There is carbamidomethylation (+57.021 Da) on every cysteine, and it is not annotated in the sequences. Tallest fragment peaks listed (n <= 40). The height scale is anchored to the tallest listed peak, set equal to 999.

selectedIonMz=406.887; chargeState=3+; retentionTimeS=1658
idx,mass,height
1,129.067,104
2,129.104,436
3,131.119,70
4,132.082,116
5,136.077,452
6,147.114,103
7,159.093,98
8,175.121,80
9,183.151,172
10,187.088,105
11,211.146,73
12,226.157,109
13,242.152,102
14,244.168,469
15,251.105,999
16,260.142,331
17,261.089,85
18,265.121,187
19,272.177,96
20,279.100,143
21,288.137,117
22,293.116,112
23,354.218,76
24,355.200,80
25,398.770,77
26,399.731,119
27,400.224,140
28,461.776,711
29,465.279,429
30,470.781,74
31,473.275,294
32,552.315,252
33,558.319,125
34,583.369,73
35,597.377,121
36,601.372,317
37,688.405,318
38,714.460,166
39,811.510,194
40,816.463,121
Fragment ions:
147.114  y1 +K
244.168  y2 +P
473.275  y4 +TQ
601.372  y5 +K
714.460  y6 +L
811.510  y7 +P
470.781  y8²⁺ +E
552.315  y9²⁺ +Y
279.100  b2 +N(deam)Y
129.104  y1-H2O
226.157  y2-H2O
354.218  y3-H2O
355.200  y3-NH3
461.776  y8-H2O²⁺
261.089  b2-H2O
251.105  a2
183.151  int(PL-CO)
211.146  int(PL)
265.121  int(YE-CO)
293.116  int(YE)
136.077  imm(Y)
Proposed peptides:
#1 N(deam)YEPLKTQPK - almost certain
Modifications: deamidation on N1; Calculated mass: 1217.6292 Da; Intensity explained: 67%; Backbone bonds with an ion: 8 of 9; Neutral mass: 1217.639 Da

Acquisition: Sample organism: Homo sapiens. Proteolytic enzyme: trypsin. Fragmentation used: HCD.